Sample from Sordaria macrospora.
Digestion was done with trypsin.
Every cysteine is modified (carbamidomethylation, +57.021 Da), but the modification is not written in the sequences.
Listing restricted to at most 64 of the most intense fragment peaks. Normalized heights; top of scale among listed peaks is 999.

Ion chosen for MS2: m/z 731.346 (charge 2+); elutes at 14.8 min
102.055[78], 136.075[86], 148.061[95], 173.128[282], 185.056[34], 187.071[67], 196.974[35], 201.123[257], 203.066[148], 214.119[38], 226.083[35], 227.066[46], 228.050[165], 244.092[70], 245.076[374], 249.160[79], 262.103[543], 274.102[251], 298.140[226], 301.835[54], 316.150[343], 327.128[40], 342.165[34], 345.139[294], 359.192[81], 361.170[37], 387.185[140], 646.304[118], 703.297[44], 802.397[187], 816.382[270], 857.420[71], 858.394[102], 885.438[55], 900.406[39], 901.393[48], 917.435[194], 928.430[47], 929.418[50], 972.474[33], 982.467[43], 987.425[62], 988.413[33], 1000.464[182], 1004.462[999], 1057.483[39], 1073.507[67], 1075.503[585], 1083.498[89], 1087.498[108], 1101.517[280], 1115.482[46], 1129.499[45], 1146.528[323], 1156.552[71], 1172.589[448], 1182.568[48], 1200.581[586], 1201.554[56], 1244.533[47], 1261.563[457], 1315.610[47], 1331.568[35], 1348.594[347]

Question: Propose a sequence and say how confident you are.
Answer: ISDAASDRPSTVNE, probability 99%

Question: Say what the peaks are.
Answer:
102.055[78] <imm(E)>, 136.075[86] <none>, 148.061[95] <y1>, 173.128[282] <a2>, 185.056[34] <SD-H2O internal>, 187.071[67] <DA internal>, 196.974[35] <none>, 201.123[257] <b2>, 203.066[148] <SD internal>, 214.119[38] <VN internal>, 226.083[35] <none>, 227.066[46] <none>, 228.050[165] <none>, 244.092[70] <y2-H2O>, 245.076[374] <y2-NH3>, 249.160[79] <none>, 262.103[543] <y2>, 274.102[251] <SDA internal>, 298.140[226] <b3-H2O>, 301.835[54] <none>, 316.150[343] <b3>, 327.128[40] <none>, 342.165[34] <none>, 345.139[294] <SDAA internal>, 359.192[81] <a4>, 361.170[37] <y3>, 387.185[140] <b4>, 646.304[118] <y6>, 703.297[44] <none>, 802.397[187] <y7>, 816.382[270] <b8>, 857.420[71] <none>, 858.394[102] <none>, 885.438[55] <none>, 900.406[39] <y8-NH3>, 901.393[48] <none>, 917.435[194] <y8>, 928.430[47] <none>, 929.418[50] <none>, 972.474[33] <a10>, 982.467[43] <b10-H2O>, 987.425[62] <y9-NH3>, 988.413[33] <none>, 1000.464[182] <b10>, 1004.462[999] <y9>, 1057.483[39] <y10-H2O>, 1073.507[67] <none>, 1075.503[585] <y10>, 1083.498[89] <b11-H2O>, 1087.498[108] <none>, 1101.517[280] <b11>, 1115.482[46] <none>, 1129.499[45] <y11-NH3>, 1146.528[323] <y11>, 1156.552[71] <none>, 1172.589[448] <a12>, 1182.568[48] <b12-H2O>, 1200.581[586] <b12>, 1201.554[56] <none>, 1244.533[47] <y12-NH3>, 1261.563[457] <y12>, 1315.610[47] <none>, 1331.568[35] <y13-NH3>, 1348.594[347] <y13>

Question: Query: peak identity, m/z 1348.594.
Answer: Identity of m/z 1348.594: y13 - the last 13 residues (SDAASDRPSTVNE), charge 1+.